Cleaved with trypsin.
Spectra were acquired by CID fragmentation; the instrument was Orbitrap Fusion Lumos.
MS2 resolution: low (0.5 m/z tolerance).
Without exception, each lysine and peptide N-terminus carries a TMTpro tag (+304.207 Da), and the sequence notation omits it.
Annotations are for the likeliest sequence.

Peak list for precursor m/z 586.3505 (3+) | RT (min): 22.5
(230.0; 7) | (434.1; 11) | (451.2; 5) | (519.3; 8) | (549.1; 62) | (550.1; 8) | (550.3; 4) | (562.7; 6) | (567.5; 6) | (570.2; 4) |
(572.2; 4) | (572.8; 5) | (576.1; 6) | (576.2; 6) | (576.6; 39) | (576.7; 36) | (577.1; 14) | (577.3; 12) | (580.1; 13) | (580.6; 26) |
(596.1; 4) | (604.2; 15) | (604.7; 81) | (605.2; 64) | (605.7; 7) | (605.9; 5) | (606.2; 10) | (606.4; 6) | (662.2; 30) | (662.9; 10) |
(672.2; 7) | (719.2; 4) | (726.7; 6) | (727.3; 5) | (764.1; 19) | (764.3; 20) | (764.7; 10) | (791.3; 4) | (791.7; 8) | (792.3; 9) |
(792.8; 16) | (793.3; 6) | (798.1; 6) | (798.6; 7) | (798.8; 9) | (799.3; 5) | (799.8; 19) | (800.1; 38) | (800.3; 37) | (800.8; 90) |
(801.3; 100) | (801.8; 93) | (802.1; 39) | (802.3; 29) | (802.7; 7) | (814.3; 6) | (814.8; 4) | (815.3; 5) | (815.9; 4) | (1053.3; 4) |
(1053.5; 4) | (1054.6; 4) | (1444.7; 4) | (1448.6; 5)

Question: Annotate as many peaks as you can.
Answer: 451.2 y1 +K, 605.2 y3 +PG, 519.3 y4 2+ +K, 576.2 y5 2+ +N, 604.7 y6 2+ +G, 662.2 y7 2+ +D, 434.1 b1 +E, 549.1 b2 +D, 577.1 b5 2+ +GNK, 580.6 parent-H2O 3+, 550.1 b2 M+1

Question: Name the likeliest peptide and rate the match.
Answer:
  EDGNKPGK: 99%

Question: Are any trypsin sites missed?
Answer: Missed sites: 0.

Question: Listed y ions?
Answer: y1, y3, y4, y5, y6 and y7.